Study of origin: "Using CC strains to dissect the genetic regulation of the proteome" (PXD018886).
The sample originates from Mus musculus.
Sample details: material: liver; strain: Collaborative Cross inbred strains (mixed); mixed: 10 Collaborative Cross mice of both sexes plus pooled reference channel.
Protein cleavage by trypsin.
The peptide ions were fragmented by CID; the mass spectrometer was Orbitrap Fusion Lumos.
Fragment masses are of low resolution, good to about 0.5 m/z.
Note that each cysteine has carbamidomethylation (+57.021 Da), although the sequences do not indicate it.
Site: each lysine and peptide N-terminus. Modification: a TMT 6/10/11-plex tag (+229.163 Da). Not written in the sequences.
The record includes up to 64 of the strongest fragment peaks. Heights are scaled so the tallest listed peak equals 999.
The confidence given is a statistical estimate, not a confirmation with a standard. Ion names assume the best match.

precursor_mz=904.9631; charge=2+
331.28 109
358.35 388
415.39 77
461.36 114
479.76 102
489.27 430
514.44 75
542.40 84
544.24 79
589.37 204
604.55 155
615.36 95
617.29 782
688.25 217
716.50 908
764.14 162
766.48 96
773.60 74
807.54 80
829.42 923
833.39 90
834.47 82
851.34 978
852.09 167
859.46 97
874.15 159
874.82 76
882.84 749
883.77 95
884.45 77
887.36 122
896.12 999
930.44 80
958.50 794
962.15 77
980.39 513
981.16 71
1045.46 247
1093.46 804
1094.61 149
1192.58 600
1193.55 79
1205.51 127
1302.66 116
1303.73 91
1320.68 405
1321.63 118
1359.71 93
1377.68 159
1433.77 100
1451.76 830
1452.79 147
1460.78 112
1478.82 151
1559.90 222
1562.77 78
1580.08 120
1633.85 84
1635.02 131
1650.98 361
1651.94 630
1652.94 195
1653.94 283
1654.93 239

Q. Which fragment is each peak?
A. precursor-H2O^2 (896.12); y8 (851.34); b5 (829.42); b4 (716.50); y13 (1451.76); y10 (1093.46); b6 (958.50); b3 (617.29); y11 (1192.58); y9 (980.39); b2 (489.27); y12 (1320.68); b1 (358.35); b7 (1045.46); a3 (589.37); b10 (1377.68); b11 (1478.82); y10 M+1 (1094.61); y13 M+1 (1452.79); b8 (1205.51); y12 M+1 (1321.63); y12-H2O (1302.66); a2 (461.36); b11-H2O (1460.78); y3 (331.28); b10-H2O (1359.71); y12-H2O M+1 (1303.73); y8-H2O (833.39); a6 (930.44); y11 M+1 (1193.55)

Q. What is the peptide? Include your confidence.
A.
1. QMQVLESCTATVGR - 99%

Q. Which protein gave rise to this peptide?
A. Large ribosomal subunit protein uL2m (Mrpl2, Q9D773), residues 234 to 247.

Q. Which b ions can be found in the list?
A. b1, b2, b3, b4, b5, b6, b7, b8, b10 and b11.

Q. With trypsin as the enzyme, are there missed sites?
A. No site was missed.